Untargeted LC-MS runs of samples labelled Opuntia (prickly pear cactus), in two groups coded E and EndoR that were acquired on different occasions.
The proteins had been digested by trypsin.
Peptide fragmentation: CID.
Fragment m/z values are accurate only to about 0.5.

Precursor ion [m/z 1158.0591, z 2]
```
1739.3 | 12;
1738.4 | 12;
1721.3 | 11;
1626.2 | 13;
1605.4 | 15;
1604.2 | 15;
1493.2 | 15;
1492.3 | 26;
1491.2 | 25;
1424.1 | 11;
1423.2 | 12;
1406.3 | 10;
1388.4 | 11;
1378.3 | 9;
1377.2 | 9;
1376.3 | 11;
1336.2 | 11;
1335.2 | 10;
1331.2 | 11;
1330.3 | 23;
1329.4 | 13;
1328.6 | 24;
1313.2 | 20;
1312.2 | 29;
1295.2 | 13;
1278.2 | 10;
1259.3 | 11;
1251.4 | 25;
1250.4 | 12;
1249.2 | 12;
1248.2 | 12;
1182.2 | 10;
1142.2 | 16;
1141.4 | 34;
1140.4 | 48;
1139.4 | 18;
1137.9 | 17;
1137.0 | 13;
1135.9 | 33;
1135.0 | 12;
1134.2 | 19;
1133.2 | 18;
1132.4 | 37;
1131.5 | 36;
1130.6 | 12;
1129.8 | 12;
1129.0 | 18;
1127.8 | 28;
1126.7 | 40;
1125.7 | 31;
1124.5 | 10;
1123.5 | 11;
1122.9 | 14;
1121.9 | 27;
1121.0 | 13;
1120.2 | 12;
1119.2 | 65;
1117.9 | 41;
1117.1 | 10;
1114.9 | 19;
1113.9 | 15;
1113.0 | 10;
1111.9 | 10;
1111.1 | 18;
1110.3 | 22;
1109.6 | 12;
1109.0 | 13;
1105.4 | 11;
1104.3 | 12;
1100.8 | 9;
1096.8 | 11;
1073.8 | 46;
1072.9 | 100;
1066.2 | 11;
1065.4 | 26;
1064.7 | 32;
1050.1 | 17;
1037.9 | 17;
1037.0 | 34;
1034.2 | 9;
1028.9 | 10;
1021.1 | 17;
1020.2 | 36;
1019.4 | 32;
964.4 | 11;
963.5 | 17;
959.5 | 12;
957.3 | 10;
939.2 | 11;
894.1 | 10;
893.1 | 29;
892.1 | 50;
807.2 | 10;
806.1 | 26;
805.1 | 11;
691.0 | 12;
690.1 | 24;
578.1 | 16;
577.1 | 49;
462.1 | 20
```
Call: ELFGTYLDQDLQSDLN(+0.98)SSLR, 95%
Formula: C100H155N25O38
Calculated mass: 2314.0965 Da
Error: +3.1 ppm
Matched intensity: 23%
Bonds covered: 10 of 19
Observed mass: 2314.104 Da
Order not fixed by the main ion series: E1-L2, G4-D8, Q9-D10, S17-R20
Explained peaks: y8 (892.1), y5 (577.1), y9 (1020.2), y18^2 (1037.0), y8+i (893.1), b7-H2O (806.1), y6 (690.1), y4 (462.1), y9+i (1021.1), y17^2 (963.5), b9-NH3 (1050.1), y5+i (578.1), b11 (1295.2), b15 (1738.4), b15+i (1739.3), y6+i (691.0), y12 (1376.3), y7 (805.1), b8 (939.2), b7-H2O+i (807.2), b10 (1182.2), y12+i (1377.2)